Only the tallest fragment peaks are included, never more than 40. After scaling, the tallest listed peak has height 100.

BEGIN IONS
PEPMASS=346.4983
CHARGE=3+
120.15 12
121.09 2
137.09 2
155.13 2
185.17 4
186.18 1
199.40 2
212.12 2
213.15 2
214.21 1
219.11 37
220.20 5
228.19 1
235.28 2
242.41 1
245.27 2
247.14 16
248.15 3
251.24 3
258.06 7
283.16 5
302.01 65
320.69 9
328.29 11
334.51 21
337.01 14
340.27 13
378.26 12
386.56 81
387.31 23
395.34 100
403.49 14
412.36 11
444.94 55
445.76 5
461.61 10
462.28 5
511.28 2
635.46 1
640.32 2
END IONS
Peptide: LHMEEDAGK(+8.01) [fairly high]
Formula: C36[13C]6H68N10[15N]2O16S; Monoisotopic mass: 1036.4739 Da; Mass error: -0.8 ppm; Intensity explained: 10%; Source protein: Aspartyl/glutamyl-tRNA(Asn/Gln) amidotransferase subunit B (gatB, A6QIC7); Location: 121-129; Protein's organism: Staphylococcus aureus
Matched peaks:
- 247.14: b4-H2O++
- 378.26: b6++
- 320.69: b5++
- 283.16: y3
- 251.24: b2
- 137.09: y1-H2O
- 155.13: y1
- 511.28: b4
- 640.32: b5

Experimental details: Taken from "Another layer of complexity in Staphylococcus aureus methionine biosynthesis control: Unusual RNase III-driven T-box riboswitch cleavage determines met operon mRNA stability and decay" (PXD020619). The sample was obtained from Staphylococcus aureus subsp. aureus str. Newman. The sample: strain: Newman; material: cells; medium: chemically defined medium without methionine; treatment: methionine addition after methionine deprivation; dose: 10 mM methionine. Digested with trypsin. Fragment tolerance: 0.5 m/z.